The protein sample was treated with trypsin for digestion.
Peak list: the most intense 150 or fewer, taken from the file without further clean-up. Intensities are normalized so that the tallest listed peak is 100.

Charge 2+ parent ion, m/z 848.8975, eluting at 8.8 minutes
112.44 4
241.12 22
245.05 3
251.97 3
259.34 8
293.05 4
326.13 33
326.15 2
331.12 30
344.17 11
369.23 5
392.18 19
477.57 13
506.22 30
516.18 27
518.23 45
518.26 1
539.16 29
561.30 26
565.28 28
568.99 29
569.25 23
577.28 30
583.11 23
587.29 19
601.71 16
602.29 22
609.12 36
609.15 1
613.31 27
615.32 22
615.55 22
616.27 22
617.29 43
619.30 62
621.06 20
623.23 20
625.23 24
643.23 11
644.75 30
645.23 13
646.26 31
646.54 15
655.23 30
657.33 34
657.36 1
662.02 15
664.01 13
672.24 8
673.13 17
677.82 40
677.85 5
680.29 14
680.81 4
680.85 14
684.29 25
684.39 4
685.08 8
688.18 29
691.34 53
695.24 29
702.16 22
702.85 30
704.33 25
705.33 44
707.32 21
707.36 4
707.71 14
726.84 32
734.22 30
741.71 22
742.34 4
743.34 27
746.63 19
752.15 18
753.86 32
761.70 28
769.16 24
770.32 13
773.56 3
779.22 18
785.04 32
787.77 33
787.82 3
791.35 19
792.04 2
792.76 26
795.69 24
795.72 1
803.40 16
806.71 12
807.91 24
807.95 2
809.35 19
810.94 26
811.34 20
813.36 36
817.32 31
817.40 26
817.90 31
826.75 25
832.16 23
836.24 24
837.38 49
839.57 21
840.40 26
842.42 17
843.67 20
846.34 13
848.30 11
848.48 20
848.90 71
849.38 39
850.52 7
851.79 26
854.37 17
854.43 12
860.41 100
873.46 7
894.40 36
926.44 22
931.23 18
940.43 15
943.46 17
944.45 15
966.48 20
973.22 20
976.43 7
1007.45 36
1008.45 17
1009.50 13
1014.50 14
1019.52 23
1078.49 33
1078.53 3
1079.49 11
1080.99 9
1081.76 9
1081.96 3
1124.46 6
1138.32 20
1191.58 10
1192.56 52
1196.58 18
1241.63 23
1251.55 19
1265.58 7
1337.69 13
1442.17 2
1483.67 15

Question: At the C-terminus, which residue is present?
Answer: Residue: arginine (R).

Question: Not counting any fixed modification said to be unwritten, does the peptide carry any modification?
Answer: Yes. To be listed: oxidation on M7.

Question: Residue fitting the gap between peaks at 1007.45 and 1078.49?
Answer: The match is alanine (A): gap 71.04, residue mass 71.04.

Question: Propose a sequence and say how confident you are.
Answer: NVEYLAM[+15.9949]GVSGGEAGAR
Estimated probability: 99%

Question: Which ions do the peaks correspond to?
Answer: y7 at 617.29 | y8 at 704.33 | y9 at 803.40 | y10 at 860.41 | y11 at 1007.45 | y12 at 1078.49 | y13 at 1191.58 | y14++ at 677.82 | y15 at 1483.67 | y15++ at 742.34 | b4 at 506.22 | b5 at 619.30 | b7 at 837.38 | b8 at 894.40 | y10-H2O at 842.42 | y11-CH4SO at 943.46 | y13-H2O++ at 587.29 | b3-NH3 at 326.13 | b5-NH3 at 602.29 | b9-NH3 at 976.43 | precursor-NH3++ at 840.40 | precursor++ at 848.90 | SGGE internal at 331.12 | VEY internal at 392.18 | y11-CH4SO M+1 at 944.45 | y11 M+1 at 1008.45 | y12 M+1 at 1079.49